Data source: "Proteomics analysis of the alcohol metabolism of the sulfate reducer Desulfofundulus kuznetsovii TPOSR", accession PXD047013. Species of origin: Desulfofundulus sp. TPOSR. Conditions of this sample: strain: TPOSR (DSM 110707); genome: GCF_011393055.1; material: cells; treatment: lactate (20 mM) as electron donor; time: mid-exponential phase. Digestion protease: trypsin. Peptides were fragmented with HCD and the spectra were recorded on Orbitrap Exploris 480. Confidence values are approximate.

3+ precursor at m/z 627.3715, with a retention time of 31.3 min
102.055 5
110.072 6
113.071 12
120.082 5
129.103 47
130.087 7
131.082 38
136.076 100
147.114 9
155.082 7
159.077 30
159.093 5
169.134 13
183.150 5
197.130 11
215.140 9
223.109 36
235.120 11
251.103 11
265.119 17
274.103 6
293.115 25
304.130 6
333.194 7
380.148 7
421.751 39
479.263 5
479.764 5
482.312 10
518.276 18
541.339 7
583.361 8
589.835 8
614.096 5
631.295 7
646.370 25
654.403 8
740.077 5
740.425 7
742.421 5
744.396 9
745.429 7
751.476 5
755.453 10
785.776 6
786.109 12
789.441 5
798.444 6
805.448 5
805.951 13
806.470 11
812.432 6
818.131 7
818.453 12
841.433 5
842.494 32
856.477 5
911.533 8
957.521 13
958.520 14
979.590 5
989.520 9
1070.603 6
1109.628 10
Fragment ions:
y4: 482.31
y5: 583.36
y6: 654.40
y7: 755.45
b7: 798.44
b8: 911.53
Top candidate: LKQDVDVLTLTATPIPR (fairly high, 90%)
Mods: none
Chemical formula: C84H146N22O26
Calculated mass: 1879.0779 Da
Explained intensity: 6%
Bonds covered: 6 of 16
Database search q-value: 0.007
Precursor neutral mass: 1879.093 Da